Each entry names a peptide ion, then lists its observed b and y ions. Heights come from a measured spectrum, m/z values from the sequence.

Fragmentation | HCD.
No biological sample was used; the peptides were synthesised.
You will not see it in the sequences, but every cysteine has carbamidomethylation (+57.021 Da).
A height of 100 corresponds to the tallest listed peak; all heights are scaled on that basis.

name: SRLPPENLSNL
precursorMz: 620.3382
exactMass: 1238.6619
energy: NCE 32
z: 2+
peak_list:
  - [132.102, 11.5, "y1"]
  - [244.140, 21.2, "b2"]
  - [246.145, 22.9, "y2"]
  - [276.169, 3.3, "b5^2+"]
  - [333.177, 8.3, "y3"]
  - [340.690, 4.0, "b6^2+"]
  - [357.224, 28.8, "b3"]
  - [397.711, 28.0, "b7^2+"]
  - [454.253, 28.7, "b8^2+"]
  - [497.769, 8.4, "b9^2+"]
  - [554.791, 2.8, "b10^2+"]
  - [680.373, 40.0, "b6"]
  - [786.399, 4.5, "y7"]
  - [794.416, 100.0, "b7"]
  - [883.452, 13.9, "y8"]
  - [907.500, 31.1, "b8"]
  - [994.532, 44.6, "b9"]
  - [996.536, 4.4, "y9"]
  - [1108.575, 15.2, "b10"]

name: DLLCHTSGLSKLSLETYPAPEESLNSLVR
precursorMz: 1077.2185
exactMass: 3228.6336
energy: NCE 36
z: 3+
peak_list:
  - [175.119, 57.8, "y1"]
  - [229.118, 24.1, "b2"]
  - [572.304, 25.8, "y10^2+"]
  - [639.292, 13.3, "b5"]
  - [740.340, 12.8, "b6"]
  - [788.462, 28.2, "y7"]
  - [884.393, 12.4, "b8"]
  - [917.505, 23.5, "y8"]
  - [997.477, 35.6, "b9"]
  - [1084.509, 19.0, "b10"]
  - [1143.600, 55.4, "y10"]
  - [1214.638, 25.4, "y11"]
  - [1311.690, 100.0, "y12"]
  - [1474.754, 15.1, "y13"]

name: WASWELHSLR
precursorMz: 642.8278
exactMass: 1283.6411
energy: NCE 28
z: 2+
peak_list:
  - [175.119, 13.2, "y1"]
  - [258.124, 49.9, "b2"]
  - [288.203, 6.2, "y2"]
  - [313.193, 1.0, "y5^2+"]
  - [345.156, 26.5, "b3"]
  - [375.235, 32.2, "y3"]
  - [377.714, 2.0, "y6^2+"]
  - [470.754, 14.0, "y7^2+"]
  - [512.294, 44.0, "y4"]
  - [514.270, 98.1, "y8^2+"]
  - [531.235, 1.3, "b4"]
  - [549.788, 37.4, "y9^2+"]
  - [660.278, 4.6, "b5"]
  - [754.421, 49.0, "y6"]
  - [773.362, 2.7, "b6"]
  - [910.421, 7.5, "b7"]
  - [940.500, 35.6, "y7"]
  - [997.453, 2.4, "b8"]
  - [1027.532, 100.0, "y8"]
  - [1098.569, 30.9, "y9"]
  - [1110.537, 2.4, "b9"]

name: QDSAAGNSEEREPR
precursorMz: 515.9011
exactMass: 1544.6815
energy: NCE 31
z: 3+
peak_list:
  - [175.119, 4.4, "y1"]
  - [244.093, 6.3, "b2"]
  - [272.172, 46.3, "y2"]
  - [279.161, 2.3, "y4^2+"]
  - [331.125, 1.5, "b3"]
  - [343.683, 6.4, "y5^2+"]
  - [401.214, 1.0, "y3"]
  - [451.720, 4.0, "y7^2+"]
  - [508.741, 7.2, "y8^2+"]
  - [537.252, 86.1, "y9^2+"]
  - [557.315, 2.2, "y4"]
  - [572.771, 100.0, "y10^2+"]
  - [608.289, 27.1, "y11^2+"]
  - [651.805, 58.3, "y12^2+"]
  - [709.319, 19.9, "y13^2+"]

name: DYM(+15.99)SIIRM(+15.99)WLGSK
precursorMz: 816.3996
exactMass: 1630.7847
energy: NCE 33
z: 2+
peak_list:
  - [147.113, 36.5, "y1"]
  - [234.145, 39.3, "y2"]
  - [279.098, 25.9, "b2"]
  - [291.166, 100.0, "y3"]
  - [404.250, 34.7, "y4"]
  - [426.133, 25.4, "b3"]
  - [503.779, 1.8, "y8^2+"]
  - [513.165, 13.8, "b4"]
  - [521.738, 2.1, "b8^2+"]
  - [560.321, 3.4, "y9^2+"]
  - [590.330, 12.6, "y5"]
  - [603.837, 11.1, "y10^2+"]
  - [626.249, 6.2, "b5"]
  - [677.354, 10.7, "y11^2+"]
  - [737.365, 7.3, "y6"]
  - [758.886, 18.9, "y12^2+"]
  - [893.466, 16.7, "y7"]
  - [895.434, 9.4, "b7"]
  - [1006.550, 17.6, "y8"]
  - [1042.470, 9.2, "b8"]
  - [1119.634, 5.9, "y9"]
  - [1206.666, 16.4, "y10"]
  - [1228.549, 10.3, "b9"]
  - [1341.633, 15.6, "b10"]
  - [1398.654, 6.3, "b11"]
  - [1485.687, 5.1, "b12"]

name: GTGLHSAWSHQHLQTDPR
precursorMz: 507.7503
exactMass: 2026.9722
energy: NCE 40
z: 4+
peak_list:
  - [159.076, 4.1, "b2"]
  - [175.119, 16.8, "y1"]
  - [216.098, 0.9, "b3"]
  - [272.172, 100.0, "y2"]
  - [387.199, 0.7, "y3"]
  - [466.241, 2.1, "b5"]
  - [488.246, 1.4, "y4"]
  - [517.744, 0.8, "b10^2+"]
  - [553.273, 1.2, "b6"]
  - [567.273, 1.2, "y14^3+"]
  - [581.773, 1.2, "b11^2+"]
  - [586.276, 0.7, "b16^3+"]
  - [616.305, 2.7, "y5"]
  - [624.310, 1.6, "b7"]
  - [650.302, 2.2, "b12^2+"]
  - [706.845, 1.2, "b13^2+"]
  - [729.389, 1.8, "y6"]
  - [810.389, 0.7, "b8"]
  - [866.448, 1.5, "y7"]
  - [897.421, 0.6, "b9"]
  - [994.506, 0.6, "y8"]
  - [1162.539, 0.9, "b11"]

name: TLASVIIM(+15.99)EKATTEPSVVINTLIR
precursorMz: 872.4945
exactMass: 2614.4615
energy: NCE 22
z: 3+
peak_list:
  - [175.119, 9.4, "y1"]
  - [215.139, 15.0, "b2"]
  - [286.176, 9.9, "b3"]
  - [288.203, 5.5, "y2"]
  - [472.277, 6.1, "b5"]
  - [556.345, 100.0, "y10^2+"]
  - [585.361, 7.2, "b6"]
  - [616.378, 8.5, "y5"]
  - [620.867, 5.1, "y11^2+"]
  - [729.462, 17.4, "y6"]
  - [752.900, 17.4, "b14^2+"]
  - [828.530, 25.7, "y7"]
  - [944.011, 6.3, "b18^2+"]
  - [959.519, 10.8, "y17^2+"]
  - [1016.061, 10.5, "y18^2+"]
  - [1072.603, 26.3, "y19^2+"]
  - [1111.683, 48.1, "y10"]
  - [1201.172, 11.6, "y22^2+"]
  - [1504.793, 17.3, "b14"]

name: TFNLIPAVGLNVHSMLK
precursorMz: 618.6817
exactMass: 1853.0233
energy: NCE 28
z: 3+
peak_list:
  - [147.113, 4.5, "y1"]
  - [249.123, 17.5, "b2"]
  - [260.197, 3.0, "y2"]
  - [363.166, 19.8, "b3"]
  - [391.237, 1.3, "y3"]
  - [471.265, 1.3, "y8^2+"]
  - [476.250, 18.6, "b4"]
  - [478.269, 4.6, "y4"]
  - [499.776, 1.9, "y9^2+"]
  - [549.310, 8.6, "y10^2+"]
  - [584.829, 4.5, "y11^2+"]
  - [589.334, 4.6, "b5"]
  - [615.328, 4.7, "y5"]
  - [633.355, 100.0, "y12^2+"]
  - [689.897, 19.3, "y13^2+"]
  - [714.397, 2.0, "y6"]
  - [746.439, 1.5, "y14^2+"]
  - [803.461, 4.1, "y15^2+"]
  - [828.440, 5.1, "y7"]
  - [941.524, 1.7, "y8"]
  - [998.545, 13.5, "y9"]
  - [1097.614, 5.6, "y10"]
  - [1168.651, 2.3, "y11"]
  - [1265.703, 21.0, "y12"]

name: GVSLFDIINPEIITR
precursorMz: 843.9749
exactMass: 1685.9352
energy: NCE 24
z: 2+
peak_list:
  - [244.129, 19.9, "b3"]
  - [357.213, 16.0, "b4"]
  - [504.282, 13.6, "b5"]
  - [619.309, 15.6, "b6"]
  - [728.430, 52.6, "y6"]
  - [732.393, 24.5, "b7"]
  - [842.473, 59.3, "y7"]
  - [845.477, 18.1, "b8"]
  - [955.557, 66.4, "y8"]
  - [959.520, 20.3, "b9"]
  - [1068.641, 21.4, "y9"]
  - [1183.668, 60.3, "y10"]
  - [1330.737, 100.0, "y11"]

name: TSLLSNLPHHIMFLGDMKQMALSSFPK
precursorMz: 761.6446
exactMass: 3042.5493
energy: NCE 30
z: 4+
peak_list:
  - [147.113, 11.4, "y1"]
  - [189.087, 62.7, "b2"]
  - [244.166, 77.7, "y2"]
  - [302.171, 44.2, "b3"]
  - [391.234, 9.9, "y3"]
  - [415.255, 9.0, "b4"]
  - [478.266, 8.6, "y4"]
  - [504.763, 2.4, "y9^2+"]
  - [565.298, 20.6, "y5"]
  - [568.810, 11.8, "y10^2+"]
  - [634.331, 40.5, "y11^2+"]
  - [678.382, 13.3, "y6"]
  - [694.351, 7.8, "y18^3+"]
  - [720.355, 13.5, "y13^2+"]
  - [740.037, 7.2, "y19^3+"]
  - [746.392, 13.4, "b13^2+"]
  - [749.419, 24.7, "y7"]
  - [772.388, 45.3, "y20^3+"]
  - [776.897, 6.7, "y14^2+"]
  - [802.935, 2.1, "b14^2+"]
  - [810.083, 6.1, "y21^3+"]
  - [848.097, 16.5, "y22^3+"]
  - [850.431, 16.0, "y15^2+"]
  - [877.108, 100.0, "y23^3+"]
  - [880.460, 40.1, "y8"]
  - [888.959, 9.9, "b16^2+"]
  - [914.802, 84.4, "y24^3+"]
  - [952.497, 36.3, "y25^3+"]
  - [954.479, 3.3, "b17^2+"]
  - [972.493, 11.6, "y17^2+"]
  - [981.508, 13.0, "y26^3+"]
  - [1008.518, 47.4, "y9"]
  - [1041.023, 18.2, "y18^2+"]
  - [1109.552, 8.1, "y19^2+"]
  - [1136.613, 8.2, "y10"]
  - [1158.078, 40.6, "y20^2+"]
  - [1439.702, 3.7, "y13"]

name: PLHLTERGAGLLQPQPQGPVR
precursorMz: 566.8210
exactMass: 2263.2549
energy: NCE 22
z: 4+
peak_list:
  - [175.119, 0.6, "y1"]
  - [186.124, 0.2, "y3^2+"]
  - [211.144, 0.4, "b2"]
  - [214.634, 0.3, "y4^2+"]
  - [327.190, 22.6, "y6^2+"]
  - [348.203, 1.0, "b3"]
  - [371.240, 0.7, "y3"]
  - [382.552, 0.5, "b11^3+"]
  - [420.247, 2.6, "b12^3+"]
  - [428.262, 4.2, "y4"]
  - [439.746, 32.2, "y8^2+"]
  - [461.287, 0.9, "b4"]
  - [462.933, 12.5, "b13^3+"]
  - [488.272, 0.4, "b9^2+"]
  - [495.284, 3.1, "b14^3+"]
  - [503.775, 0.5, "y9^2+"]
  - [516.783, 1.5, "b10^2+"]
  - [525.302, 0.2, "y15^3+"]
  - [537.970, 4.7, "b15^3+"]
  - [556.320, 1.9, "y5"]
  - [560.317, 0.4, "y10^2+"]
  - [570.321, 0.2, "b16^3+"]
  - [573.325, 22.2, "b11^2+"]
  - [629.867, 30.3, "b12^2+"]
  - [632.015, 0.3, "b18^3+"]
  - [653.373, 75.2, "y6"]
  - [685.380, 2.0, "y19^3+"]
  - [691.377, 0.3, "b6"]
  - [693.896, 100.0, "b13^2+"]
  - [742.423, 1.5, "b14^2+"]
  - [781.432, 0.7, "y7"]
  - [806.452, 6.6, "b15^2+"]
  - [878.484, 10.1, "y8"]
  - [975.537, 0.4, "b9"]
  - [1145.643, 0.3, "b11"]
  - [1258.727, 0.8, "b12"]
  - [1386.785, 0.3, "b13"]

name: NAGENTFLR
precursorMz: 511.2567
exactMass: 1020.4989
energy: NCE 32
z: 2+
peak_list:
  - [175.119, 12.0, "y1"]
  - [186.087, 35.4, "b2"]
  - [243.109, 4.2, "b3"]
  - [288.203, 7.8, "y2"]
  - [325.685, 0.3, "y5^2+"]
  - [372.151, 2.2, "b4"]
  - [390.206, 0.4, "y6^2+"]
  - [418.717, 0.3, "y7^2+"]
  - [435.271, 11.0, "y3"]
  - [454.235, 1.2, "y8^2+"]
  - [536.319, 12.5, "y4"]
  - [650.362, 30.5, "y5"]
  - [779.405, 15.4, "y6"]
  - [836.426, 100.0, "y7"]
  - [847.394, 0.2, "b8"]
  - [907.463, 8.7, "y8"]